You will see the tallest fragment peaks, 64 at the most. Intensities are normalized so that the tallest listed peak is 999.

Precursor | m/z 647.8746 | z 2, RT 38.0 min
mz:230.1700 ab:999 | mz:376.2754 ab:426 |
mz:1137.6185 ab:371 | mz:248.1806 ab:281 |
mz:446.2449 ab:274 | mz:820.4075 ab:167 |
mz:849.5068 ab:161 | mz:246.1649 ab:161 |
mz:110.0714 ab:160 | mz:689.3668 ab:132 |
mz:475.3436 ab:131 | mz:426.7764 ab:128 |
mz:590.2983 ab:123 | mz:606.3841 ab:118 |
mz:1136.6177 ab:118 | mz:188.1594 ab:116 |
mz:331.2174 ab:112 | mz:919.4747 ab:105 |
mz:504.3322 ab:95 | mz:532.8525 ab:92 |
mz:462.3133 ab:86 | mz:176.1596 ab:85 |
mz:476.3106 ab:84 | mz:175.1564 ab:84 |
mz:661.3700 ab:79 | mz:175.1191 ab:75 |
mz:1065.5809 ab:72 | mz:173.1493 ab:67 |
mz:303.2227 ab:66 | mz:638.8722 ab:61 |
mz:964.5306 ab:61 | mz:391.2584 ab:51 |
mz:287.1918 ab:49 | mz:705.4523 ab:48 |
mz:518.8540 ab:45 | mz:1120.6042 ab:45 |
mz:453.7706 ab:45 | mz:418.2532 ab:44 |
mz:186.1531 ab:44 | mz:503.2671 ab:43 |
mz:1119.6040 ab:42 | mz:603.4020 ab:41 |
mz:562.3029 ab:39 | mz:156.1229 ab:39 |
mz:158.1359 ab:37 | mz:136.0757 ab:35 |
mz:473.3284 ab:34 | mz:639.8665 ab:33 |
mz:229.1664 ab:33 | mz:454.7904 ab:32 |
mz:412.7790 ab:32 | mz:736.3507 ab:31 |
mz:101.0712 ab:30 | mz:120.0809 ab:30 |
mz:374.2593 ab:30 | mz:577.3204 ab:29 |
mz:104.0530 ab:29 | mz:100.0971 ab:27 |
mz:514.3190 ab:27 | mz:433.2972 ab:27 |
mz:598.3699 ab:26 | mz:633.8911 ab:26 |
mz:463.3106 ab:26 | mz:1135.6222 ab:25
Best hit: [+229.1629]-TDGSVMVK[+229.1629] (99%)
Calculated monoisotopic mass: 1293.7368 Da | Precursor error: -1.7 ppm | Explained intensity: 51% | Backbone bonds with an ion: 7 of 7 | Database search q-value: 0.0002 | Source protein: Perforin 1.2 (LOC100693881, I3J629) | Residues: 493-500
Ions assigned:
mz:230.1700 ab:999 "intact tag" | mz:376.2754 ab:426 "y1" |
mz:1137.6185 ab:371 "?" | mz:248.1806 ab:281 "?" |
mz:446.2449 ab:274 "b2" | mz:820.4075 ab:167 "b6" |
mz:849.5068 ab:161 "y6" | mz:246.1649 ab:161 "?" |
mz:110.0714 ab:160 "?" | mz:689.3668 ab:132 "b5" |
mz:475.3436 ab:131 "y2" | mz:426.7764 ab:128 "?" |
mz:590.2983 ab:123 "b4" | mz:606.3841 ab:118 "y3" |
mz:1136.6177 ab:118 "?" | mz:188.1594 ab:116 "?" |
mz:331.2174 ab:112 "b1" | mz:919.4747 ab:105 "b7" |
mz:504.3322 ab:95 "?" | mz:532.8525 ab:92 "?" |
mz:462.3133 ab:86 "?" | mz:176.1596 ab:85 "?" |
mz:476.3106 ab:84 "?" | mz:175.1564 ab:84 "?" |
mz:661.3700 ab:79 "a5" | mz:175.1191 ab:75 "?" |
mz:1065.5809 ab:72 "?" | mz:173.1493 ab:67 "?" |
mz:303.2227 ab:66 "a1" | mz:638.8722 ab:61 "p-H2O(2+)" |
mz:964.5306 ab:61 "y7" | mz:391.2584 ab:51 "?" |
mz:287.1918 ab:49 "?" | mz:705.4523 ab:48 "y4" |
mz:518.8540 ab:45 "?" | mz:1120.6042 ab:45 "?" |
mz:453.7706 ab:45 "?" | mz:418.2532 ab:44 "a2" |
mz:186.1531 ab:44 "?" | mz:503.2671 ab:43 "b3" |
mz:1119.6040 ab:42 "?" | mz:603.4020 ab:41 "?" |
mz:562.3029 ab:39 "a4" | mz:156.1229 ab:39 "?" |
mz:158.1359 ab:37 "?" | mz:136.0757 ab:35 "?" |
mz:473.3284 ab:34 "?" | mz:639.8665 ab:33 "?" |
mz:229.1664 ab:33 "?" | mz:454.7904 ab:32 "?" |
mz:412.7790 ab:32 "?" | mz:736.3507 ab:31 "?" |
mz:101.0712 ab:30 "?" | mz:120.0809 ab:30 "?" |
mz:374.2593 ab:30 "?" | mz:577.3204 ab:29 "?" |
mz:104.0530 ab:29 "imm(M)" | mz:100.0971 ab:27 "?" |
mz:514.3190 ab:27 "?" | mz:433.2972 ab:27 "?" |
mz:598.3699 ab:26 "?" | mz:633.8911 ab:26 "?" |
mz:463.3106 ab:26 "?" | mz:1135.6222 ab:25 "?"

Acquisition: Derived from Oreochromis niloticus niloticus. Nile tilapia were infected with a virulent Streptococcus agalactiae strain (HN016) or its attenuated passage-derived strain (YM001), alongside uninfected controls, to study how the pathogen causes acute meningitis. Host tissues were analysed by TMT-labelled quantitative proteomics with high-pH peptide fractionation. Tissue lysis in urea/SDS, reduction, alkylation, trypsin digestion, TMT labelling, pooling, high-pH reversed-phase fractionation, then nanoLC C18 with Q Exactive MS/MS (m/z 350-1300). The digesting enzyme was trypsin. These are HCD spectra acquired on Q Exactive.